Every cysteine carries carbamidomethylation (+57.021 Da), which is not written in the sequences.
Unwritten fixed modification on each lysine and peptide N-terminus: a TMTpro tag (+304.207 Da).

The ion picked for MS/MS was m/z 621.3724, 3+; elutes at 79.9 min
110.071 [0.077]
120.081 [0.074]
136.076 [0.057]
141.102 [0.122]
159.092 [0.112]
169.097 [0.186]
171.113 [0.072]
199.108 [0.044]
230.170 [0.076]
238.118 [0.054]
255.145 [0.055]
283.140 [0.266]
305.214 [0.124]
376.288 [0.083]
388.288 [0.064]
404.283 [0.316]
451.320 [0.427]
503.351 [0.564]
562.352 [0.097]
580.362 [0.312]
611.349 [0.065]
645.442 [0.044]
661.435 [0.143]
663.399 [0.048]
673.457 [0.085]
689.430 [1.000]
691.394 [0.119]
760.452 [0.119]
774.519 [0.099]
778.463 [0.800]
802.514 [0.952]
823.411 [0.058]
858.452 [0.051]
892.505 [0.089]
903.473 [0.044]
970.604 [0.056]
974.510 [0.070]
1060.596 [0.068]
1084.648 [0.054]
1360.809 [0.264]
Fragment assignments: 451.320 y1, 580.362 y2, 778.463 y4, 892.505 y5, 1060.596 y7, 404.283 b1, 503.351 b2, 689.430 b3, 802.514 b4, 970.604 b6, 1084.648 b7, 562.352 y2-H2O, 663.399 y3-H2O, 760.452 y4-H2O, 376.288 a1, 661.435 a3, 774.519 a4, 141.102 internal PA-CO, 169.097 internal PA, 171.113 internal PT-CO, 199.108 internal PT, 283.140 internal PAN, 159.092 immonium W, 305.214 cleaved tag
Putative peptide: VVWLPANPTEK [99%]
Molecular formula: C75[13C]14H142N16[15N]4O22
Monoisotopic mass: 1861.0959 Da
Precursor mass error: -0.3 ppm
Intensity explained: 83%
Bond coverage: 8 of 10
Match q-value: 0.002
Observed mass: 1861.095 Da
Residues whose order the peaks leave open: P5-A6, P8-T9

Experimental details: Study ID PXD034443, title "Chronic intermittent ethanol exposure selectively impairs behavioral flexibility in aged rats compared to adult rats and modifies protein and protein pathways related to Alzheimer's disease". This one is from Rattus norvegicus. Digest: trypsin. Instrument = Q Exactive HF.